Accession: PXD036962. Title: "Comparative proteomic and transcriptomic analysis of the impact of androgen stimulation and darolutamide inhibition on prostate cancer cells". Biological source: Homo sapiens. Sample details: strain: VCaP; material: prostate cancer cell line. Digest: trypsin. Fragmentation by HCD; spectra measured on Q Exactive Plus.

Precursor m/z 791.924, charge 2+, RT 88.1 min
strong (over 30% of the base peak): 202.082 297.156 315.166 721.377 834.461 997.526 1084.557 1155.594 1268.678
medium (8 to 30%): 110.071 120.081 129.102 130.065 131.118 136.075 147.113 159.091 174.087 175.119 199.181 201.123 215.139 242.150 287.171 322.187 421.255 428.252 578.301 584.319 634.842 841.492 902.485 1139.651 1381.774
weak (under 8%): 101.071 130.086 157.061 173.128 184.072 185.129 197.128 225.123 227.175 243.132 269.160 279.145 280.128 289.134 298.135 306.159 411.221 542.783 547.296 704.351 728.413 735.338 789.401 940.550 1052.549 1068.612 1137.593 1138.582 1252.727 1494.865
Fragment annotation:
110.071 immonium H
120.081 immonium F
136.075 immonium Y
173.128 int(SL-CO)
174.087 a2
175.119 y1
184.072 b2-H2O
185.129 int(LA)
199.181 int(LL-CO)
201.123 int(SL)
202.082 b2
227.175 int(LL)
287.171 a3
297.156 b3-H2O
315.166 b3
322.187 y2
411.221 b4-NH3
421.255 y3
428.252 b4
542.783 y8(2+)
578.301 y9(2+)
584.319 y4
634.842 y10(2+)
704.351 y5-NH3
721.377 y5
834.461 y6
997.526 y7
1084.557 y8
1137.593 y9-H2O
1155.594 y9
1268.678 y10
1381.774 y11
Sequences that fit:
1. NSLLASYIHYVFR, 99%
Modifications: none
Calculated mass: 1581.8304 Da
Share of listed intensity explained: 76%
Cleavages seen: 11 of 12
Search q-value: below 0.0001
Source protein: Dedicator of cytokinesis protein 7 (DOCK7, Q96N67)
Taxon: Homo sapiens
Observed mass: 1581.833 Da
Order not shown by the fragments: N1-S2